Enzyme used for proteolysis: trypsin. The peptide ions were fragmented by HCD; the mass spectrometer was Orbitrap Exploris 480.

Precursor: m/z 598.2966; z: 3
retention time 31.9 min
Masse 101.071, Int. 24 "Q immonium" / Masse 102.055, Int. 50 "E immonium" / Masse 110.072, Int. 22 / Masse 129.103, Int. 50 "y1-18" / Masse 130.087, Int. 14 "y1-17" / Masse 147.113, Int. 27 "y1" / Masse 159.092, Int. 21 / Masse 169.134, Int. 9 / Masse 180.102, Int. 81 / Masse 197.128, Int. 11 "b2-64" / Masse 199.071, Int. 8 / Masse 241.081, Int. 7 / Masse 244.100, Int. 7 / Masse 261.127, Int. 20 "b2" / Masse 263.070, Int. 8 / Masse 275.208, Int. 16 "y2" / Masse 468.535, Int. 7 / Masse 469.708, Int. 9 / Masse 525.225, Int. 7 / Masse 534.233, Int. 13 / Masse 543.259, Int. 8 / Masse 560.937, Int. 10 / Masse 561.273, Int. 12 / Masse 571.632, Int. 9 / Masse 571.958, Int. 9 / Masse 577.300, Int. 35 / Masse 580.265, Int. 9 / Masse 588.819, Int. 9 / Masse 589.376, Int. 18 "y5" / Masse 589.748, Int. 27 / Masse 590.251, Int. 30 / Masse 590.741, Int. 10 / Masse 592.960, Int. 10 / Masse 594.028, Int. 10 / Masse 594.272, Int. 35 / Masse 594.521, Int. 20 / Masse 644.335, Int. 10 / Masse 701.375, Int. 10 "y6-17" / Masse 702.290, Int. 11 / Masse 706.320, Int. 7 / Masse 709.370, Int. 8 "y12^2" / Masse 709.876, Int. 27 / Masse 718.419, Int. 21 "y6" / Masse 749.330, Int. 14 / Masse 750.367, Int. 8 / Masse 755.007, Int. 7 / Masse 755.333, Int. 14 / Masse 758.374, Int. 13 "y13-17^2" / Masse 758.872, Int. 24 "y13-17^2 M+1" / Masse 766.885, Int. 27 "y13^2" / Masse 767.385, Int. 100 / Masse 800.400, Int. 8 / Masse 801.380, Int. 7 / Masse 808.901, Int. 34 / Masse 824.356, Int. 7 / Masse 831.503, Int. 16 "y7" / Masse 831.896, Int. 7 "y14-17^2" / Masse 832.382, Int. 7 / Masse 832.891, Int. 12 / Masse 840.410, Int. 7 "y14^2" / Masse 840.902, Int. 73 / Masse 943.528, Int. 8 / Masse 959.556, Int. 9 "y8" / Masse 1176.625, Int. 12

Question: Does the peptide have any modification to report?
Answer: Yes (oxidation on M2).

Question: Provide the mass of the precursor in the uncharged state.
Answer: The neutral mass is 1791.868 Da, from (m/z − 1.00728) × 3.

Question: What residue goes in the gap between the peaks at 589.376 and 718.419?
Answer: Subtraction gives 129.043, which matches the residue mass of glutamate (E) (129.043).

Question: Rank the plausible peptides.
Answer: IM[+15.9949]DNQSEQLEGKEKK
Estimated probability: 0.99

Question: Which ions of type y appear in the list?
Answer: y1, y2, y5, y6, y7, y8, y12, y13 and y14.